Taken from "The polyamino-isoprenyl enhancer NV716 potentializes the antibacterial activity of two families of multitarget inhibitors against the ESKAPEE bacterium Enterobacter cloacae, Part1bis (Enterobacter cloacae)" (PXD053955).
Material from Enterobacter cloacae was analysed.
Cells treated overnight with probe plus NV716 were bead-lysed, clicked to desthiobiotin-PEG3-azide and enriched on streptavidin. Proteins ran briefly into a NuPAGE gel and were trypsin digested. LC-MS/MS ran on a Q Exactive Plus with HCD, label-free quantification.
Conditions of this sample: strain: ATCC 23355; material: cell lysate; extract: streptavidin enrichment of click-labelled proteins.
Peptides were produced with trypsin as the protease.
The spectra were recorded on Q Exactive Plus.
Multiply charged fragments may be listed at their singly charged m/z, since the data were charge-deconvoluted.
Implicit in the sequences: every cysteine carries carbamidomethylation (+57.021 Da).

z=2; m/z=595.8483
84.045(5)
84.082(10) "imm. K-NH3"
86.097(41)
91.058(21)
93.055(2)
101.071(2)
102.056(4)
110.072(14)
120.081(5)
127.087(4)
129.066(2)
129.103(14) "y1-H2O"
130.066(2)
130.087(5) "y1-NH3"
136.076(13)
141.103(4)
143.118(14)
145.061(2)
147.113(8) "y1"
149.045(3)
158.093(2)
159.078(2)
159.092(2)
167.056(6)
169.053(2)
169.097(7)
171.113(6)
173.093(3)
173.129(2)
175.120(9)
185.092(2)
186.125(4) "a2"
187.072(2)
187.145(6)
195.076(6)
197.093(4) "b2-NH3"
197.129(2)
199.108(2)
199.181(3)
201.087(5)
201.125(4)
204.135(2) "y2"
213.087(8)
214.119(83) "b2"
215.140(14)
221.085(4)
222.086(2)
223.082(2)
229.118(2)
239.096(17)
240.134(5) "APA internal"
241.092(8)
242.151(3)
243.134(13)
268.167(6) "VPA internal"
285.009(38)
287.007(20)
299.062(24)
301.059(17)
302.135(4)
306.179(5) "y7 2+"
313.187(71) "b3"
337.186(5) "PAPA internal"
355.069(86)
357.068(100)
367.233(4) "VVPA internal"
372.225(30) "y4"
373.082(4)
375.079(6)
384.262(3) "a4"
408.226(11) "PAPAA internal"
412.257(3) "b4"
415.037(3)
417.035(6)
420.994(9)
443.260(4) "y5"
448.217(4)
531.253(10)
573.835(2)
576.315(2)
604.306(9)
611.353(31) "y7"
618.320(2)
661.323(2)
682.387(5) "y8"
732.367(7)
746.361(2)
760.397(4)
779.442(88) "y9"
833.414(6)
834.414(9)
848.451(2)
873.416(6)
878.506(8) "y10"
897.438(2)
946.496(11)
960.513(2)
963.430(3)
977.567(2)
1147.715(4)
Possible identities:
* VNVVPAPAAPAGK, secure, 99%
Mods: none; Precursor mass error: +0.1 ppm; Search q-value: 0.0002; Organism: Enterobacter cloacae; Neutral mass: 1189.682 Da